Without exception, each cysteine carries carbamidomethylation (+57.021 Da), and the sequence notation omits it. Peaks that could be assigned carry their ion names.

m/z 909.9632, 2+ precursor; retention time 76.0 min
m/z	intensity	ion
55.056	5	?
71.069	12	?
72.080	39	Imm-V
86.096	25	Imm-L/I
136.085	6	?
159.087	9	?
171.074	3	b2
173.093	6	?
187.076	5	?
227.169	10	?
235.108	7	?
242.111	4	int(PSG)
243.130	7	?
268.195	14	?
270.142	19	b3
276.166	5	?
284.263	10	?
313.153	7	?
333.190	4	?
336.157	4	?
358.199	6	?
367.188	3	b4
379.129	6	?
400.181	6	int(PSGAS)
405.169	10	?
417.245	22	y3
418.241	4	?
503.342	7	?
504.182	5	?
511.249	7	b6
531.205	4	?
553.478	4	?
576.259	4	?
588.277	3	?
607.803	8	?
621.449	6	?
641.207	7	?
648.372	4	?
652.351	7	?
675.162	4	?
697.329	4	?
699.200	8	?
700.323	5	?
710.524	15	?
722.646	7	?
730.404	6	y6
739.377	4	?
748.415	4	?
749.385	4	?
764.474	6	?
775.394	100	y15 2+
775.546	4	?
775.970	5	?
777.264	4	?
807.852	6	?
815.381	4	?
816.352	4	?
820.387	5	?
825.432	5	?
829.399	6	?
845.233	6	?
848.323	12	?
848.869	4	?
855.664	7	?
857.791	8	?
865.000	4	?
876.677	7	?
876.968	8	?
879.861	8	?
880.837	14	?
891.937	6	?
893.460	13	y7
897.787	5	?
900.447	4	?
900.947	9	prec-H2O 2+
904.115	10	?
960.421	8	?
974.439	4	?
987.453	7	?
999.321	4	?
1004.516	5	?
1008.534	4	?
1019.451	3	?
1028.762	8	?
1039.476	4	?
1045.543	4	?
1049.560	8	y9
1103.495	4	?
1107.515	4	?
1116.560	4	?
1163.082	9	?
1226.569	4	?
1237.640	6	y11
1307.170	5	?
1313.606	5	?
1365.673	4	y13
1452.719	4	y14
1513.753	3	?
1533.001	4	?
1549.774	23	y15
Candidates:
- [Formyl]-AAVPSGASTGVYEALELR - 0.90
Modifications: formylation on the N-terminus; Molecular formula: C79H127N21O28; Calculated mass: 1817.9159 Da; Precursor error: -2.3 ppm; Intensity explained: 38%; Bonds covered: 10 of 17; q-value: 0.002

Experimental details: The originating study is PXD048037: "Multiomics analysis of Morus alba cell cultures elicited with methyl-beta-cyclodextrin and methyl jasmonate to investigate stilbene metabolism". The biological source of the sample is Morus alba. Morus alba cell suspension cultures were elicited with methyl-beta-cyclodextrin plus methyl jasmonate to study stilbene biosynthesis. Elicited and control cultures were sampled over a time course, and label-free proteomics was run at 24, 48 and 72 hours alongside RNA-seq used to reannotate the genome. Protease: trypsin. How were the spectra acquired? On 6550 iFunnel Q-TOF LC/MS, using CID.